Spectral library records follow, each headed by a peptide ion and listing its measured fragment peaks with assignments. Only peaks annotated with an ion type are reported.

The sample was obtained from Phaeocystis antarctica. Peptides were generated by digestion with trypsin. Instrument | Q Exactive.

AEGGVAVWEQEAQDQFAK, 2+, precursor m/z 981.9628
201.0868,31 (b2)
218.1488,12 (y2)
258.1088,12 (b3)
315.1285,32 (b4)
386.2043,39 (a5)
396.1865,19 (b5-H2O)
414.1998,15 (b5)
457.2411,13 (a6)
485.2335,36 (b6)
608.2969,12 (y5)
807.4055,30 (y7)
1047.4854,13 (y9-NH3)
1193.5442,33 (y10)
1379.6068,100 (y11)
1478.7134,14 (y12)
Estimated confidence: secure, 99%